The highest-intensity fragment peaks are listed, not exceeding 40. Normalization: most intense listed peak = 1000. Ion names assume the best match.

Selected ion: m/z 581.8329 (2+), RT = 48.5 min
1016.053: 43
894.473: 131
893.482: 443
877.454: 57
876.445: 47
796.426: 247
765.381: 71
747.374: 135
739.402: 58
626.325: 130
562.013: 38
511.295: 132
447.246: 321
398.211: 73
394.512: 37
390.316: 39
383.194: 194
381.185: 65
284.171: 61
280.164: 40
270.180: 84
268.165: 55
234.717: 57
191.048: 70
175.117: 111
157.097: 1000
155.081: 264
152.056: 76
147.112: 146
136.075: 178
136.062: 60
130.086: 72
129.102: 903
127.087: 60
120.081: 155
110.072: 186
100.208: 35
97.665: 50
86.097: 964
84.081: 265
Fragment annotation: y1+ +K 147.11 | y2+ +H 284.17 | y3+ +N 398.21 | y4+ +L 511.30 | y5+ +D 626.33 | y6+ +L 739.40 | y7+ +G 796.43 | y8+ +P 893.48 | y8++ 447.25 | b1+ +(+43.01)-L 157.10 | b2+ +L 270.18 | y1-NH3+ 130.09 | y3-NH3+ 381.19 | y8-NH3+ 876.45 | a1+ 129.10 | PG-CO internal 127.09 | PG internal 155.08 | LPG internal 268.17 | PGLD internal 383.19 | K-NH3 immonium 84.08 | L/I immonium 86.10 | H immonium 110.07
Peptide matches:
- (+43.01)-LLPGLDLNHK - almost certain
Mods: carbamylation on the N-terminus; Molecular formula: C52H87N15O15; Monoisotopic mass: 1161.6506 Da; Precursor mass error: +0.5 ppm; Cleavages seen: 9 of 9; Protein match: Neprilysin (MME, P08473); Protein's organism: Homo sapiens; Precursor neutral mass: 1161.651 Da; Residues the ladder does not order: none

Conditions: organism=Homo sapiens. Recorded for this sample: material: lung tissue; clinical group: adjacent non-tumor lung; method: label-free LC-MS/MS, Q Exactive, basic reversed-phase fractionation; fraction: bRPLC fraction 05. Proteolysis: trypsin. Fragmentation | HCD.